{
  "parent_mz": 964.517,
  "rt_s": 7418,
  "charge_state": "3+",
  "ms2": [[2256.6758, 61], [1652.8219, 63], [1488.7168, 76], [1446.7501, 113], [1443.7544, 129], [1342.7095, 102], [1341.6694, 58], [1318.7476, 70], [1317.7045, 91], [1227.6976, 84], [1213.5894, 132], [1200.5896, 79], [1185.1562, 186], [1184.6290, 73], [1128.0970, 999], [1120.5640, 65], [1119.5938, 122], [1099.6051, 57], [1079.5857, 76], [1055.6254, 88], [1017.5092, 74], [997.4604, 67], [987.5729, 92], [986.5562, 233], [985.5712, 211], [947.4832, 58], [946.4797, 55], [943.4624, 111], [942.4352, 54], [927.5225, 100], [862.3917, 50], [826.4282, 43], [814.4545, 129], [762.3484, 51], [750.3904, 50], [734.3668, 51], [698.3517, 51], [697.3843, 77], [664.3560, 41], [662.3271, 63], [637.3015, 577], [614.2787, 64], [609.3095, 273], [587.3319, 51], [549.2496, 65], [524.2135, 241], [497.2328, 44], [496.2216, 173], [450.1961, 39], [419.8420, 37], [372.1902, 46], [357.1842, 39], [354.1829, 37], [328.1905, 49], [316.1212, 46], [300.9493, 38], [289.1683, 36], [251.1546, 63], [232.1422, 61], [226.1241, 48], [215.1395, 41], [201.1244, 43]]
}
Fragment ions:
- y(2), 232.14
- y(5), 587.33
- y(7), 814.45
- y(8), 927.52
- y(9), 1055.63
- y(11), 1317.70
- y(12), 1446.75
- y(19)++, 1079.59
- y(20)++, 1128.10
- y(21)++, 1184.63
- b(5), 524.21
- b(6), 637.30
- b(10), 1017.51
- y(20)-NH3++, 1119.59
- internal-TV, 201.12
- internal-LT, 215.14
What it could be:
#1 GEEAHLPPVSDLTVEFDKLNLQNIGR	fairly confident
Elemental formula: C127H203N35O42; Intensity explained: 44%; Backbone bonds with an ion: 11 of 25; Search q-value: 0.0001; Protein: Ankyrin repeat and LEM domain-containing protein 2 (ANKLE2, Q86XL3); Residues: 721-746; Order taken from the database: G1-H5, P8-S10, D11-V14, F16-D17, N20-L21, Q22-I24, G25-R26

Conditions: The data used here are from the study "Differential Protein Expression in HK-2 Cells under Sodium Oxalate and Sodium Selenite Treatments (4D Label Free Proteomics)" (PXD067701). The sample was taken from Homo sapiens. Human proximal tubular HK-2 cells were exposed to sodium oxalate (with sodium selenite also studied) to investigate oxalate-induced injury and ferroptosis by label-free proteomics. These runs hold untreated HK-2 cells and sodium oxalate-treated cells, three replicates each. Urea lysis, FASP trypsin digestion; nanoLC (EASY nLC 1200, 30 cm C18, 150 min gradient) on Q Exactive HF-X, data-dependent acquisition, HCD top 60. Sample conditions: strain: HK-2; material: cells. Cleavage enzyme: trypsin. Peptide fragmentation: HCD.